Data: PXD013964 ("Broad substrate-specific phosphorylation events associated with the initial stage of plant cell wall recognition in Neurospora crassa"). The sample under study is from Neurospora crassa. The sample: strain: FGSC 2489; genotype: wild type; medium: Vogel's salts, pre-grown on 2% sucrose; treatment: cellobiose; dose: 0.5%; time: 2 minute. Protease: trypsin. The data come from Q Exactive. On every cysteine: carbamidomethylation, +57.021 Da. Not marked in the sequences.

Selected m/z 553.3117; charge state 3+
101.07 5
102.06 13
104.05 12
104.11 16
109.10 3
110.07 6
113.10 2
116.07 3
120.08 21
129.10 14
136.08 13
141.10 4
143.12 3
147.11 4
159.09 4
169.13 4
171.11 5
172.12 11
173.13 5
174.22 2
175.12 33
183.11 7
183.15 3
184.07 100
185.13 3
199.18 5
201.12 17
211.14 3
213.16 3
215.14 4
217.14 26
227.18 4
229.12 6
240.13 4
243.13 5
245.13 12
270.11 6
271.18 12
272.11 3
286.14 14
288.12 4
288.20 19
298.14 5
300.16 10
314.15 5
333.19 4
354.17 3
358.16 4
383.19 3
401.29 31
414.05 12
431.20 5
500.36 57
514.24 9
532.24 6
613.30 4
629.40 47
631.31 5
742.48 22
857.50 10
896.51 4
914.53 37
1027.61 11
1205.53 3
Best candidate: MLADTVLGDLEVLLR (very strong)
Mods: none
Molecular formula: C73H128N18O23S
Intensity explained: 65%
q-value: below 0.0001
From protein: Dynein heavy chain, cytoplasmic (ro-1, P45443)
Neutral mass: 1656.913 Da
Stretches of unproven order: M1-L2, A3-D4
Annotated peaks:
101.07 5 ?
102.06 13 E immonium
104.05 12 M immonium
104.11 16 ?
109.10 3 ?
110.07 6 ?
113.10 2 ?
116.07 3 ?
120.08 21 ?
129.10 14 ?
136.08 13 ?
141.10 4 ?
143.12 3 internal-LG-CO
147.11 4 ?
159.09 4 ?
169.13 4 ?
171.11 5 internal-LG
172.12 11 ?
173.13 5 internal-TV-CO
174.22 2 ?
175.12 33 y1
183.11 7 internal-TV-H2O
183.15 3 ?
184.07 100 ?
185.13 3 internal-LA
199.18 5 internal-LL-CO
201.12 17 internal-TV
211.14 3 ?
213.16 3 internal-VL
215.14 4 internal-LE-CO
217.14 26 a2
227.18 4 internal-LL
229.12 6 internal-DL
240.13 4 ?
243.13 5 internal-LE
245.13 12 b2
270.11 6 internal-ADT-H2O
271.18 12 y2-NH3
272.11 3 ?
286.14 14 internal-LGD
288.12 4 internal-ADT
288.20 19 y2
298.14 5 ?
300.16 10 internal-LAD
314.15 5 ?
333.19 4 ?
354.17 3 ?
358.16 4 internal-DLE
383.19 3 ?
401.29 31 y3
414.05 12 ?
431.20 5 b4
500.36 57 y4
514.24 9 b5-H2O
532.24 6 b5
613.30 4 b6-H2O
629.40 47 y5
631.31 5 b6
742.48 22 y6
857.50 10 y7
896.51 4 y8-H2O
914.53 37 y8
1027.61 11 y9
1205.53 3 ?